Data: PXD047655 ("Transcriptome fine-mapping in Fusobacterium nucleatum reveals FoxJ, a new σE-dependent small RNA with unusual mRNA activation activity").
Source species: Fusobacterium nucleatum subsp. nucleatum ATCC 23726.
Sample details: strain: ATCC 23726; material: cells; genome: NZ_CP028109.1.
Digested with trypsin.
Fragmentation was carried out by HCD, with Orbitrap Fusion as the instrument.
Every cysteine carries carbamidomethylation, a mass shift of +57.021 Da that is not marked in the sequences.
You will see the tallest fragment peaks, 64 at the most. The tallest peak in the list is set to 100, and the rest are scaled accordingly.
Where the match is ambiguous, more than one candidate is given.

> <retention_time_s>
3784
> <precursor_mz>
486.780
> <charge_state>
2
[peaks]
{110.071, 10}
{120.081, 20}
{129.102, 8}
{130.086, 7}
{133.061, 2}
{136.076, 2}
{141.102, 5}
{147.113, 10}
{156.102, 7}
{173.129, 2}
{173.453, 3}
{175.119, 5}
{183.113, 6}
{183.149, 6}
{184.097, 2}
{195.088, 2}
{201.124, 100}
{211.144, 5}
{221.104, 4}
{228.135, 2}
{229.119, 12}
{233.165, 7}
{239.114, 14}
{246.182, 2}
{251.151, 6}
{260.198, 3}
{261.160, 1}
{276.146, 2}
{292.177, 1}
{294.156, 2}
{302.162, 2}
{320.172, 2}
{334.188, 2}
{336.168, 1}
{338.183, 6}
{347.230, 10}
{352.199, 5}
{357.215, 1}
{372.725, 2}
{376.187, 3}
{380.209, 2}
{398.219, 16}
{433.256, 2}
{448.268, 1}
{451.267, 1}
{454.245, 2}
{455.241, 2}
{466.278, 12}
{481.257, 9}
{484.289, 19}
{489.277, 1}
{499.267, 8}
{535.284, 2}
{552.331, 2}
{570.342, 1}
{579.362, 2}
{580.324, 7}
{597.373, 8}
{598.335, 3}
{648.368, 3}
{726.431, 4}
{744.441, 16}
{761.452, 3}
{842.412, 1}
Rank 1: DIFIHTVK, 0.99
Mods: none | Theoretical neutral mass: 971.5440 Da | Explained intensity: 76% | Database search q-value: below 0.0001 | Protein's organism: Fusobacterium nucleatum | Observed mass: 971.545 Da
Ions assigned:
Imm-H 110.07
Imm-F 120.08
y1-H2O 129.10
y1-NH3 130.09
y1 147.11
a2 201.12
int(HT-H2O) 221.10
b2 229.12
int(IF-CO) 233.17
int(HT) 239.11
y2 246.18
int(IH) 251.15
int(IF) 261.16
int(HTV-H2O) 320.17
int(IHT-H2O) 334.19
int(HTV) 338.18
y3 347.23
int(IHT) 352.20
y6++ 372.73
b3 376.19
int(FIH) 398.22
int(IHTV) 451.27
y4-H2O 466.28
y4 484.29
int(FIHT) 499.27
y5-H2O 579.36
y5 597.37
y6-H2O 726.43
y6 744.44